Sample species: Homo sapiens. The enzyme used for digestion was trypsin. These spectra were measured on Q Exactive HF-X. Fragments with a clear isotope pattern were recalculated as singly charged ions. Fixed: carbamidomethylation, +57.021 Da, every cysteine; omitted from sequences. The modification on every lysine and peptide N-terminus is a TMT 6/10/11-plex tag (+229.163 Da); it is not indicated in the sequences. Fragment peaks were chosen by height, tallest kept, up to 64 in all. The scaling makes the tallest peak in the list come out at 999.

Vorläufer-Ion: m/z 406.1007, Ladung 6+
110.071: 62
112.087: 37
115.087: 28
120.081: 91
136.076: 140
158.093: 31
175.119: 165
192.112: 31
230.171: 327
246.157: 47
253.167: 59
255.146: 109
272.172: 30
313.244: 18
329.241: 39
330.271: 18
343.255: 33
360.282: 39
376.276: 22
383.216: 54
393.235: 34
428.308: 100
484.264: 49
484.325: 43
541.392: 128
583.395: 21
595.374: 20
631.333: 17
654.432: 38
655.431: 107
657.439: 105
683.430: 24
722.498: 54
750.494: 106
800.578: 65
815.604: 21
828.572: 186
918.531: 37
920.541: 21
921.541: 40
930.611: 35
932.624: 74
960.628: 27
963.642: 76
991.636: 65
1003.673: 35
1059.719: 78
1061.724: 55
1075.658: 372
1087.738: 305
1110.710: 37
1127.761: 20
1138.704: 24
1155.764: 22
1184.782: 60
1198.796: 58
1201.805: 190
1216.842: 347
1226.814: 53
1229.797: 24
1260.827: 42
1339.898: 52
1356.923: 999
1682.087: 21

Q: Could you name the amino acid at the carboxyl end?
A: Arginine (R)

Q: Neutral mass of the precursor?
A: Applying (m/z − 1.00728) × 6 yields 2430.561 Da.

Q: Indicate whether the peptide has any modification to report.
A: No modification to report.

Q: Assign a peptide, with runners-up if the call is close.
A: YKPLDLRPKKTR
Reliability: secure, 99%

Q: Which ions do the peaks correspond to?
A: 112.087: immonium R-NH3, 136.076: immonium Y, 158.093: y1-NH3, 175.119: y1, 230.171: whole tag, 393.235: b1, 683.430: internal KPLD, 722.498: a2, 750.494: b2, 960.628: b4, 1075.658: b5, 1087.738: y5, 1226.814: y6-NH3, 1339.898: y7-NH3, 1356.923: y7, 1682.087: y10

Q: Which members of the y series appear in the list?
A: y1, y5, y7 and y10.